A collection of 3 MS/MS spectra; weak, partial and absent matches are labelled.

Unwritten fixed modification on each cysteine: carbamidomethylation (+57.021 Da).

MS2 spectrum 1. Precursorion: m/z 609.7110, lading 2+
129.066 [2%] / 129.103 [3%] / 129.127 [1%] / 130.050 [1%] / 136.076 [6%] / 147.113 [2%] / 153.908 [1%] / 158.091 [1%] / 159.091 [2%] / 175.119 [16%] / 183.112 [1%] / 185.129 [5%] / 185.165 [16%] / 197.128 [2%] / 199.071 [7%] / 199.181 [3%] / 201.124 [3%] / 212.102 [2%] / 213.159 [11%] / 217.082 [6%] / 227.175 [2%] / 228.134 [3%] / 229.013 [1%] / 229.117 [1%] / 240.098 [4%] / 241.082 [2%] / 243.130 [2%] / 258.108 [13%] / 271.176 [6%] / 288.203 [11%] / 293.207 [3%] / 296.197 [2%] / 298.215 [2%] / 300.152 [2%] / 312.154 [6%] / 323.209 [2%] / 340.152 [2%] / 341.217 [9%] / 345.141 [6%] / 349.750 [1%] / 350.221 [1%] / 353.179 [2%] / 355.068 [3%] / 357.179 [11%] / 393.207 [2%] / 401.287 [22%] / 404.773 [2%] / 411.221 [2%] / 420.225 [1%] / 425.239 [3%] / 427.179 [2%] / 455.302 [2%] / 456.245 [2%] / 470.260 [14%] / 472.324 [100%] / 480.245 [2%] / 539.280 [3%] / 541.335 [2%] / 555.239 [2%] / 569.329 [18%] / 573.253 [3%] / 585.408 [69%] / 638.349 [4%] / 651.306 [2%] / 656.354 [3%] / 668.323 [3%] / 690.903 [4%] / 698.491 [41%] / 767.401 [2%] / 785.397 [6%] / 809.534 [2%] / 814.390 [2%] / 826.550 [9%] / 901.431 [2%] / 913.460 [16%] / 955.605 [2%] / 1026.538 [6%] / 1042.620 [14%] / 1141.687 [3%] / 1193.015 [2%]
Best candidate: unassigned

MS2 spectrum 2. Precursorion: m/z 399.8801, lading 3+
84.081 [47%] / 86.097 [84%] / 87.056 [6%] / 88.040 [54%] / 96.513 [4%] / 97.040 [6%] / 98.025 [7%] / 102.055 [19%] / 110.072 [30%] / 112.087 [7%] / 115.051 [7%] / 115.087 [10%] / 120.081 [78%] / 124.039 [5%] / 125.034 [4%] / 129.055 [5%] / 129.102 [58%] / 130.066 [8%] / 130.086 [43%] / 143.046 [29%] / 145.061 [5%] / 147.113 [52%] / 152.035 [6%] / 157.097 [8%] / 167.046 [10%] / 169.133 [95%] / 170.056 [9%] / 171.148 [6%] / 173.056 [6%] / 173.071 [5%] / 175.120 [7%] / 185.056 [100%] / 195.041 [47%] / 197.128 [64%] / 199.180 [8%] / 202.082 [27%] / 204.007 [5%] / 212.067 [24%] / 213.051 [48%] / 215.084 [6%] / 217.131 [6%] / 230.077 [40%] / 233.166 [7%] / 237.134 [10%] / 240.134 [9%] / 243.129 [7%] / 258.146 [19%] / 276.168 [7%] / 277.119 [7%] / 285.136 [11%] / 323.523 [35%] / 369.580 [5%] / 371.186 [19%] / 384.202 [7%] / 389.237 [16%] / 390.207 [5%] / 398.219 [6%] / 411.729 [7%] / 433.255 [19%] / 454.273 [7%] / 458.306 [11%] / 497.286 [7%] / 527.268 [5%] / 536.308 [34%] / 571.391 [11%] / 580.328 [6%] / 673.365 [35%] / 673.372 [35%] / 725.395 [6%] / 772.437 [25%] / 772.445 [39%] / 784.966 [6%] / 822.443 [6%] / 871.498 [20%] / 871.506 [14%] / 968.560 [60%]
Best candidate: no reliable match

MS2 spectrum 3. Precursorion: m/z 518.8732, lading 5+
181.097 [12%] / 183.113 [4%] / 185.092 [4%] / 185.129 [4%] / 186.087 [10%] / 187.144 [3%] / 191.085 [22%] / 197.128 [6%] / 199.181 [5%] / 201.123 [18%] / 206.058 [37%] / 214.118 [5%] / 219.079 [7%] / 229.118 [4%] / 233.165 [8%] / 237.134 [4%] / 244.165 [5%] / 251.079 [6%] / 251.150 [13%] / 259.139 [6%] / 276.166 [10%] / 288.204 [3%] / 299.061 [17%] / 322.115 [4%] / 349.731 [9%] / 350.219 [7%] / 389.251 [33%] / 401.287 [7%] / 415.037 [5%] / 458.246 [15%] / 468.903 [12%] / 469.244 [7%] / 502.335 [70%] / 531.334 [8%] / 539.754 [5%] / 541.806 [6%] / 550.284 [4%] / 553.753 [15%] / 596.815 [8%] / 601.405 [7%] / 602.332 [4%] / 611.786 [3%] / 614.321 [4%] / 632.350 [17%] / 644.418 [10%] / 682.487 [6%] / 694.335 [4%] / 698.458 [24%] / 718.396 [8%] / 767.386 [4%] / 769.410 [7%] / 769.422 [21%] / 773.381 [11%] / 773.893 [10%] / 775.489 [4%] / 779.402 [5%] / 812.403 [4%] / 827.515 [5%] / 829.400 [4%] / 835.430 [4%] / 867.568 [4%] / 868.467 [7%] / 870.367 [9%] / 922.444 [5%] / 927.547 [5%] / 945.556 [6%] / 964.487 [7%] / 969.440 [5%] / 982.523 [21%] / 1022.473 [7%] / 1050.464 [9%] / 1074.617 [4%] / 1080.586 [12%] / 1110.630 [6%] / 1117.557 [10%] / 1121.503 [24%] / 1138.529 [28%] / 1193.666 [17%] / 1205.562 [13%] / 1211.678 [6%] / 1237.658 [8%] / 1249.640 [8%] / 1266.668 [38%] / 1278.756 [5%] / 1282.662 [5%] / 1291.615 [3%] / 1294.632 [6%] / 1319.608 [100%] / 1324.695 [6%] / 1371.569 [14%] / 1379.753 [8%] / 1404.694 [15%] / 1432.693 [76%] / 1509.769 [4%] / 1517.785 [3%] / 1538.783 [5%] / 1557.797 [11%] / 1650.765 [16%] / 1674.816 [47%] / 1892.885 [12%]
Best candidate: SMPGNTNRDDVHVNILEPVIITR (prob. 0.90)
Modifications: none
Molecular formula: C110H184N34O36S
Calculated monoisotopic mass: 2589.3333 Da
Precursor error: -1.4 ppm
Share of listed intensity explained: 18%
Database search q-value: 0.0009
Source protein: Uncharacterized protein (NEMVEDRAFT_v1g247592, A7SV43)
Residues: 279-301
Taxon: Nematostella vectensis
Order not shown by the fragments: S1-M2, P3-I15, L16-E17, T22-R23
Fragment assignments: 191.085 a2, 219.079 b2, 259.139 y2-NH3, 276.166 y2, 349.731 y6^2, 389.251 y3, 502.335 y4, 601.405 y5, 698.458 y6, 1650.765 b15, 1892.885 b17

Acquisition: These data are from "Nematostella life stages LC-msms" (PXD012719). The material is from Nematostella vectensis. Digested with trypsin. Spectra were acquired on Q Exactive. Note that fragments of known charge are reported as if singly charged.